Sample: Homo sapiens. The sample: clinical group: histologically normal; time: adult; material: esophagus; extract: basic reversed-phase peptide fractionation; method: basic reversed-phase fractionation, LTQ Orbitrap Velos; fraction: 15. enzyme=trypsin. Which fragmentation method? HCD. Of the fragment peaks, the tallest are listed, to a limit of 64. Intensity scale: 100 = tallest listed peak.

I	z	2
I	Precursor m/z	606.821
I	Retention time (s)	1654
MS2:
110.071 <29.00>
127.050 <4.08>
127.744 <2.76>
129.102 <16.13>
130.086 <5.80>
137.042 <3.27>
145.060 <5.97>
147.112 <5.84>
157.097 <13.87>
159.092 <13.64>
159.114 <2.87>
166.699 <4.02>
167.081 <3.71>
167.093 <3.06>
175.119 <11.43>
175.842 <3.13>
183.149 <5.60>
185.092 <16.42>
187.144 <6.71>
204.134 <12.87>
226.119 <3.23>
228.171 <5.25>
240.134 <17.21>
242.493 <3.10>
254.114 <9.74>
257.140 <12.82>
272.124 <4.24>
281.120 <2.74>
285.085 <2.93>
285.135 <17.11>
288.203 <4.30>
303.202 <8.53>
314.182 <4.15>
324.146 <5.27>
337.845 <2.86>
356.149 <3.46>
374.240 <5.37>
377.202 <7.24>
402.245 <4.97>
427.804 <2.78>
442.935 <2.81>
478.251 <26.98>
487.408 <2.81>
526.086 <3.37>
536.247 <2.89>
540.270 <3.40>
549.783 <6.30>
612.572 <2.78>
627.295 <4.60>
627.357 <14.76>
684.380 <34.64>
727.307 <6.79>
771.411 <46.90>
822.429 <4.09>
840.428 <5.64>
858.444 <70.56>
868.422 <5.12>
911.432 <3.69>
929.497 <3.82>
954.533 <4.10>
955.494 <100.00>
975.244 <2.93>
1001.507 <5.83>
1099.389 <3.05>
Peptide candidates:
1. [+43.0058]-TLPSSGPQNLR	high, 99%
Modified residues: carbamylation on the N-terminus
Backbone bonds with an ion: 9 of 10
Protein match: Collagen alpha-1(XIV) chain (COL14A1, Q05707)
Protein positions: 826-836
Organism: Homo sapiens
Peak annotations: {"955.494": "y9", "858.444": "y8", "771.411": "y7", "684.380": "y6", "478.251": "y9++", "240.134": "b2-H2O", "185.092": "internal PS", "627.357": "y5", "157.097": "internal PS-CO", "175.119": "y1", "254.114": "internal PSS-H2O", "377.202": "y7-H2O++", "145.060": "b1", "840.428": "y8-H2O", "402.245": "y3", "288.203": "y2", "272.124": "internal PSS", "314.182": "y5++", "167.081": "internal PS-H2O", "226.119": "internal PQ"}